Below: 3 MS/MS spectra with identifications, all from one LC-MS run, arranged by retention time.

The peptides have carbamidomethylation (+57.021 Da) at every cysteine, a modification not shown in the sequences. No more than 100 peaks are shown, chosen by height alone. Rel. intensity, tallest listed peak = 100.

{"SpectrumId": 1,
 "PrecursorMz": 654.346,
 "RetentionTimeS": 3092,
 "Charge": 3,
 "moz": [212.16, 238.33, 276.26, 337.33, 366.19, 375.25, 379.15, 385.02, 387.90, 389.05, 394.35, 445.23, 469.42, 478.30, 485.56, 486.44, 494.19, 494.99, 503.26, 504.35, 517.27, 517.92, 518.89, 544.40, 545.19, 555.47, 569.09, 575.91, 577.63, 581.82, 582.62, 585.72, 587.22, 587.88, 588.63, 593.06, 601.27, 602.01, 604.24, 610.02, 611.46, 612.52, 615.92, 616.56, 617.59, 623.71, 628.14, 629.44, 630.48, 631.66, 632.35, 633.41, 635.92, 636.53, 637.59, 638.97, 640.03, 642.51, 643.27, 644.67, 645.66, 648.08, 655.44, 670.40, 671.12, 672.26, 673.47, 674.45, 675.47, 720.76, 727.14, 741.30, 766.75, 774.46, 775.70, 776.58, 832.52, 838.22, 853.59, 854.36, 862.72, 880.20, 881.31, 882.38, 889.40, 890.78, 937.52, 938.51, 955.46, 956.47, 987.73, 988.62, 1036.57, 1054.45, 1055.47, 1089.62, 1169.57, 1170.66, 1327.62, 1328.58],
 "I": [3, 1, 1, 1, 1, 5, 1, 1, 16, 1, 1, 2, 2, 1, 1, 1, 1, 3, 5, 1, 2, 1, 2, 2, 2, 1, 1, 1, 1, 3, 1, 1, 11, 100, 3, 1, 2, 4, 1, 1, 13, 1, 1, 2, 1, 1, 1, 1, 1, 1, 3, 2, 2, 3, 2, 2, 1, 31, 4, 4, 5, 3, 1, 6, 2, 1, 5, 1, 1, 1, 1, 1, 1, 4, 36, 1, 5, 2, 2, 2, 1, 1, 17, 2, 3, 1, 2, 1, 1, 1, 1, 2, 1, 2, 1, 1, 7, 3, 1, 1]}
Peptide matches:
#1 EAPNPIHLTVDTGLQHGR[+6.0201]: 0.99
What each peak is: 375.25 (y3) | 387.90 (y7++) | 494.99 (y9++) | 503.26 (y4) | 504.35 (y4 13C) | 545.19 (y10++) | 587.88 (y16+++) | 602.01 (y11++) | 611.46 (y17+++) | 635.92 (b12-H2O++) | 670.40 (y12++) | 774.46 (y7) | 775.70 (y14++) | 832.52 (y15++) | 853.59 (b16-H2O++) | 881.31 (y16++) | 889.40 (y8) | 988.62 (y9) | 1169.57 (b11-H2O) | 1170.66 (b11-H2O 13C)

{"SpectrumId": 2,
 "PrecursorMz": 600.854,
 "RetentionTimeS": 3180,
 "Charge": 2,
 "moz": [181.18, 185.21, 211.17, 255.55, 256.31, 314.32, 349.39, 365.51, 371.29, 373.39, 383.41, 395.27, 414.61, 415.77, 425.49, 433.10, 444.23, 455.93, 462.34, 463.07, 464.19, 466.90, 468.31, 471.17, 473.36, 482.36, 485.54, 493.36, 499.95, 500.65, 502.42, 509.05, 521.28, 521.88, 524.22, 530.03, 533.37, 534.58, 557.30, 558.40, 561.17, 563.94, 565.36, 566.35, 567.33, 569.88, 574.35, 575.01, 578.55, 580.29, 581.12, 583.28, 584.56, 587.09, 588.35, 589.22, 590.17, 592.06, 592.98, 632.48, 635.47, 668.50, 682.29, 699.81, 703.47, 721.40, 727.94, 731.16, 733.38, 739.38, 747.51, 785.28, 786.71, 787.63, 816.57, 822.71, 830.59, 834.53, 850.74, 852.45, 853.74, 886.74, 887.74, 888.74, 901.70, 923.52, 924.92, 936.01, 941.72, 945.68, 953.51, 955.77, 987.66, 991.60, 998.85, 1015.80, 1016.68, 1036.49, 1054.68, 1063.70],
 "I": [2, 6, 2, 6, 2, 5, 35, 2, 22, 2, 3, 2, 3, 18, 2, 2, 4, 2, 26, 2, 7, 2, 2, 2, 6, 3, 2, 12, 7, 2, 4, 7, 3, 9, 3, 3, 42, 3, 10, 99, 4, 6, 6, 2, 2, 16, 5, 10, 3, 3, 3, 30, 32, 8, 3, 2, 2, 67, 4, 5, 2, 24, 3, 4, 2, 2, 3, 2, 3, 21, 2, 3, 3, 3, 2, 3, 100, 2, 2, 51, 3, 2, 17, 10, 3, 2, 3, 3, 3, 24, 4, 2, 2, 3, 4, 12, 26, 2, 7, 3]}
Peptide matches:
#1 ALADPTVALPAR[+6.0201]: 0.99
What each peak is: 181.18 (y1) | 185.21 (b2) | 349.39 (y3) | 371.29 (b4) | 415.77 (y8++) | 462.34 (y4) | 468.31 (b5) | 533.37 (y5) | 592.06 (precursor-H2O++) | 632.48 (y6) | 668.50 (b7) | 739.38 (b8) | 830.59 (y8) | 852.45 (b9) | 945.68 (y9) | 1016.68 (y10)

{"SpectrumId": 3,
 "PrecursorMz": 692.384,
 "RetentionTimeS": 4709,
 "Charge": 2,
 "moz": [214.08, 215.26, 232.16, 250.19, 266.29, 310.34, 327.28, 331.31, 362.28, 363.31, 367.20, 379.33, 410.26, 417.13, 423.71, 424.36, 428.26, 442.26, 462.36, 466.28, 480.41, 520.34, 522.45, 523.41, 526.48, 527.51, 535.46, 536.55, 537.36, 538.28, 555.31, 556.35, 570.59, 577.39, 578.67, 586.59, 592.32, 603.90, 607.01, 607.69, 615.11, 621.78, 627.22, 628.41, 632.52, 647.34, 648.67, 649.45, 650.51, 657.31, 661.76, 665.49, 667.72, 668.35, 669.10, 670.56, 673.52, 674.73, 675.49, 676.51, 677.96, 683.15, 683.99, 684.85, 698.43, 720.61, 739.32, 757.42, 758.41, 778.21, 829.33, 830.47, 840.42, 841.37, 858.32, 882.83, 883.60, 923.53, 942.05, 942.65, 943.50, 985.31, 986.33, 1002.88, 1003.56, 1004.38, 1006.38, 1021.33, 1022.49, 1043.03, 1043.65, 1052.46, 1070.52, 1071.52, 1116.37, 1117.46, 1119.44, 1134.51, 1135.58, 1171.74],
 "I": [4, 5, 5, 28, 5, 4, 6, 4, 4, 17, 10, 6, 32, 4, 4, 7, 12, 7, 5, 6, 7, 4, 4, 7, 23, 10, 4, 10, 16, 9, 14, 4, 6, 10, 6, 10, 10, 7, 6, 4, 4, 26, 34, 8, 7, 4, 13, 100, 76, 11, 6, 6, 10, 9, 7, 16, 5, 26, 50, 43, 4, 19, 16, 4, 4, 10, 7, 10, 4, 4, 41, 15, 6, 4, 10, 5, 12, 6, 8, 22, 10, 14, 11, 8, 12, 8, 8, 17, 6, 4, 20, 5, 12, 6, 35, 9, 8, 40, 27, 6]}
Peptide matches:
#1 EALQLMATYLPK[+6.0201]: 0.99
What each peak is: 232.16 (y2-H2O) | 250.19 (y2) | 363.31 (y3) | 424.36 (b4-H2O) | 442.26 (b4) | 526.48 (y4) | 527.51 (y4 13C) | 537.36 (b5-H2O) | 555.31 (b5) | 556.35 (b5 13C) | 592.32 (y10++) | 627.22 (y5) | 628.41 (y5 13C) | 668.35 (b6-H2O) | 698.43 (y6) | 739.32 (b7-H2O) | 757.42 (b7) | 758.41 (b7 13C) | 829.33 (y7) | 830.47 (y7 13C) | 840.42 (b8-H2O) | 858.32 (b8) | 942.65 (y8) | 943.50 (y8 13C) | 1003.56 (b9-H2O) | 1004.38 (b9-H2O 13C) | 1021.33 (b9) | 1022.49 (b9 13C) | 1070.52 (y9) | 1071.52 (y9 13C) | 1134.51 (b10) | 1135.58 (b10 13C)

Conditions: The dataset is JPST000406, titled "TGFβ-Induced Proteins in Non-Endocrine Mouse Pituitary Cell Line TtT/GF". Taxonomy: Mus musculus. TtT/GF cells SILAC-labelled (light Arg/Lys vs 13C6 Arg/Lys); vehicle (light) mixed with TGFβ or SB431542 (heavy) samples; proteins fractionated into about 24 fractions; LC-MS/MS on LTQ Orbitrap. Conditions of this sample: strain: TtT/GF; material: cultured cells; silac mix: vehicle (light) and TGFβ (heavy); fraction: fraction 13. Proteins were subjected to digestion with trypsin. For these measurements the instrument was LTQ Orbitrap. Fragments were measured at unit resolution, so match them within 0.5 m/z.